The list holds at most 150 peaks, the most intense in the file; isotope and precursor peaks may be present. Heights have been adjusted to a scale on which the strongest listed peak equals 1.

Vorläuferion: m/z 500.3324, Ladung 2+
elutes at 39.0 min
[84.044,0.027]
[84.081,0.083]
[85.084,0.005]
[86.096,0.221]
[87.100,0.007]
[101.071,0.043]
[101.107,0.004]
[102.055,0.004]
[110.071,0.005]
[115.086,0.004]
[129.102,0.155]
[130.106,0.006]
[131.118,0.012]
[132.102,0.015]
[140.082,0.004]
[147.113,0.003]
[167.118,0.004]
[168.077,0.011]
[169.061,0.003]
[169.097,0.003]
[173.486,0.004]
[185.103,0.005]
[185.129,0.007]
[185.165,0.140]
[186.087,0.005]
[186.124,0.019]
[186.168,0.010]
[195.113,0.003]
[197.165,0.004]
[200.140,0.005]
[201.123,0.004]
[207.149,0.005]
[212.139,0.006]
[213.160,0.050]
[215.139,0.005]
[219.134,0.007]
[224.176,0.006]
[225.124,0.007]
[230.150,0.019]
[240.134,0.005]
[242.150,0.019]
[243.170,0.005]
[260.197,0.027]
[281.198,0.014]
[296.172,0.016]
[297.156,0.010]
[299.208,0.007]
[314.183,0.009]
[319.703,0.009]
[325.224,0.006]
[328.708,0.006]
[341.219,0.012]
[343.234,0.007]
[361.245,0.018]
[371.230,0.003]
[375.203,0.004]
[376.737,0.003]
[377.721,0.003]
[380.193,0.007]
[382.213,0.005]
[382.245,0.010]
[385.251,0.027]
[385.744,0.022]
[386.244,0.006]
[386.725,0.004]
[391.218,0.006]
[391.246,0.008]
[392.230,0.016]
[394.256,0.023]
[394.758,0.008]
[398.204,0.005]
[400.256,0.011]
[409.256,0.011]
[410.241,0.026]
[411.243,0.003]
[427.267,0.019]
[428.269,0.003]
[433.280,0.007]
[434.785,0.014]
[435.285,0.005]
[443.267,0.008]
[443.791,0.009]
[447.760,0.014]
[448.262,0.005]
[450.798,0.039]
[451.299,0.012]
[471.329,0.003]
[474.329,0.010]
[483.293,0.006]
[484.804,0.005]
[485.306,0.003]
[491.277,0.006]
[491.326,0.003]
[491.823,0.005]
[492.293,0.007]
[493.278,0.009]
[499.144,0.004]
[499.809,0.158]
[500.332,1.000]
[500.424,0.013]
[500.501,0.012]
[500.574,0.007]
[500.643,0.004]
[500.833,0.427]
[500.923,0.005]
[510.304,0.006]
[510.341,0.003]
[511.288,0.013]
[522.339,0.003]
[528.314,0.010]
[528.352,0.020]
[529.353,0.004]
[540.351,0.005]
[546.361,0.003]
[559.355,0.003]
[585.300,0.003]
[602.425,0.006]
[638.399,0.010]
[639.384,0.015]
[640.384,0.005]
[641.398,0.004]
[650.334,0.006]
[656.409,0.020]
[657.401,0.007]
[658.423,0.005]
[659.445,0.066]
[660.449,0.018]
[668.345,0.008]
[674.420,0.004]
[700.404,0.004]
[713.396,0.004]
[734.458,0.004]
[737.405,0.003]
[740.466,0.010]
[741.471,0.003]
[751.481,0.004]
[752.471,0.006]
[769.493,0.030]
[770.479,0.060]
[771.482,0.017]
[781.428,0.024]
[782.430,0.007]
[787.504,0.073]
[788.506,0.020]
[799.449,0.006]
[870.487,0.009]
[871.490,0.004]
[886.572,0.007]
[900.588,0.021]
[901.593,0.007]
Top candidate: VLQGKLTKL, secure, 99%
Mods: none; Molecular formula: C46H86N12O12; Precursor mass error: +1.4 ppm; Measured neutral mass: 998.650 Da; Order taken from the database: none
Explained peaks:
imm(Q-NH3): 84.044
imm(K-NH3): 84.081
imm(K-NH3) M+1: 85.084
imm(L/I): 86.096
imm(L/I) M+1: 87.100
imm(Q): 101.071
imm(K): 101.107
y1: 132.102
a2: 185.165
int(QG): 186.087
int(GK): 186.124
a2 M+1: 186.168
int(TK-H2O): 212.139
b2: 213.160
int(LT): 215.139
int(TK): 230.150
int(LQ): 242.150
y2-NH3: 243.170
y2: 260.197
int(GKL): 299.208
int(QGK): 314.183
b3: 341.219
y3-H2O: 343.234
y3: 361.245
y7-H2O(2+): 385.251
y7-NH3(2+): 385.744
y7-NH3(2+) M+1: 386.244
y7(2+): 394.256
y7(2+) M+1: 394.758
int(GKLT): 400.256
int(LQGK): 427.267
int(LQGK) M+1: 428.269
b8(2+): 434.785
b8(2+) M+1: 435.285
y8(2+): 450.798
y8(2+) M+1: 451.299
int(KLTK): 471.329
y4: 474.329
p-H2O(2+): 491.326
p-NH3(2+): 491.823
p(2+): 500.332
y5: 602.425
y6: 659.445
y6 M+1: 660.449
b7: 740.466
b7 M+1: 741.471
y7-H2O: 769.493
y7-NH3: 770.479
y7-NH3 M+1: 771.482
y7: 787.504
y7 M+1: 788.506
y8: 900.588
y8 M+1: 901.593

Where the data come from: The sample originates from Homo sapiens. Sample conditions: run type: fraction series; strain: SK-N-MC expressing HLA-A*02:01; material: cells; health: Ewing sarcoma; treatment: interferon gamma; dose: 100 IU/mL; time: 24 h; extract: HLA class I peptides (bb7.2 immunoprecipitation); fraction: 7. Which protease was used? None; the peptides were measured undigested. MS2 spectra: HCD, acquired on Orbitrap Fusion.